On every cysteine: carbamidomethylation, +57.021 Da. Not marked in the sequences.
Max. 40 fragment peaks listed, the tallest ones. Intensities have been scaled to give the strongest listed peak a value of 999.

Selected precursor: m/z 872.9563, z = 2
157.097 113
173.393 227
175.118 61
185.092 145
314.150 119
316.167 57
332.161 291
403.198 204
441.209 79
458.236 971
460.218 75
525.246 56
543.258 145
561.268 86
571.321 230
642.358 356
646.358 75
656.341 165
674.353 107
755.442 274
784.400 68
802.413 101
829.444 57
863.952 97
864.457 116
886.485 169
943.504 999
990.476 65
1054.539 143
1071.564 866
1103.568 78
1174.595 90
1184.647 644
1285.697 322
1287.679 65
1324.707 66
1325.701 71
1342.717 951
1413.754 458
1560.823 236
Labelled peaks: a2 = 157.10; y1 = 175.12; b2 = 185.09; b3-18 = 314.15; internal-PFA = 316.17; b3 = 332.16; b4 = 403.20; y4-17 = 441.21; y4 = 458.24; b5 = 460.22; b6-18 = 543.26; b6 = 561.27; y5 = 571.32; y6 = 642.36; a7 = 646.36; b7-18 = 656.34; b7 = 674.35; y7 = 755.44; b8-18 = 784.40; b8 = 802.41; y16(2+) = 829.44; prec-18(2+) = 863.95; prec-18(2+) iso1 = 864.46; y8 = 886.49; y9 = 943.50; b10 = 990.48; y10-17 = 1054.54; y10 = 1071.56; b12 = 1174.60; y11 = 1184.65; y12 = 1285.70; b13 = 1287.68; y13-18 = 1324.71; y13-17 = 1325.70; y13 = 1342.72; y14 = 1413.75; y15 = 1560.82
Proposed sequence: SPFAGTLQGMIALPGER, probability 99%
Modifications: none
Molecular formula: C77H125N21O23S
Share of listed intensity explained: 96%
Bond coverage: 14 of 16
Protein match: [acyl-carrier-protein] S-malonyltransferase (baeC, A0A0D8FSJ5)
Position in protein: 365-381

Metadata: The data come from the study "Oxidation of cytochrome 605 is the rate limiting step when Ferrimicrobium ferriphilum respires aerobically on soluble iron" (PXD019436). The sample was sourced from Ferrimicrobium acidiphilum DSM 19497. The sample: run type: fraction series; strain: DSM 19497; material: cells; fraction: basic reverse phase fraction 03. Proteolysis was carried out with trypsin. Run on Orbitrap Fusion, fragmented with HCD.